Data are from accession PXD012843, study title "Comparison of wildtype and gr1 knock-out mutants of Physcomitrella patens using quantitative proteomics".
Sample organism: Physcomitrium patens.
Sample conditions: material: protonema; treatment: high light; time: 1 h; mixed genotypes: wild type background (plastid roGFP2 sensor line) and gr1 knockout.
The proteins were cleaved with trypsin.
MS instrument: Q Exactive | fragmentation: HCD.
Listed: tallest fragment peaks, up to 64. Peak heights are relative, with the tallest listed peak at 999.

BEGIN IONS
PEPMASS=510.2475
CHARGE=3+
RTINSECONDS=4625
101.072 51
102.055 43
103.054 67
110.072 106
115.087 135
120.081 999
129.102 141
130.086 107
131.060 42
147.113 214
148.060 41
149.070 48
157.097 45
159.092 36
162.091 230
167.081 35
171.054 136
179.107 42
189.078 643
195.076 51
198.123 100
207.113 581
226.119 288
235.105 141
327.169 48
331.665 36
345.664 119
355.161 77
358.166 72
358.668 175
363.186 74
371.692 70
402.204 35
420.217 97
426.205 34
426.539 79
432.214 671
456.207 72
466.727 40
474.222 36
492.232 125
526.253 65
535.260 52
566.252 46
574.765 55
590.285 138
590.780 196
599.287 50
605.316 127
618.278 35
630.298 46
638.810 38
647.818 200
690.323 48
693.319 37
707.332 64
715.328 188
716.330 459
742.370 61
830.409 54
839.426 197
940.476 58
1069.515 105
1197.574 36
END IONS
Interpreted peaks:
y1 +K 147.11
y3 +TD 363.19
y4 +E 492.23
y5 +I 605.32
y6 +H 742.37
y6^2+ 371.69
y7 +P 839.43
y7^2+ 420.22
y8 +T 940.48
y9 +E 1069.52
y9^2+ 535.26
y10 +Q 1197.57
y10^2+ 599.29
y11^2+ +P 647.82
y11^3+ 432.21
b2 +FS 235.11
y1-H2O 129.10
y1-NH3 130.09
y4-H2O 474.22
y9-H2O^2+ 526.25
y10-H2O^2+ 590.29
y10-NH3^2+ 590.78
y11-H2O^2+ 638.81
b10-H2O^2+ 574.77
a2 207.11
int PQ-CO 198.12
int PQ 226.12
int PQE 355.16
int PQET 456.21
int PQETPH 690.32
int PHIETD 693.32
Q immonium 101.07
E immonium 102.06
H immonium 110.07
F immonium 120.08
Putative peptide: FSPQETPHIETDK (prob. 99%)
Mods: none | Chemical formula: C67H101N17O24 | Calculated mass: 1527.7205 Da | Mass error: +0.1 ppm | Backbone bonds with an ion: 10 of 12 | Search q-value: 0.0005 | Residues the ladder does not order: F1-S2, T11-D12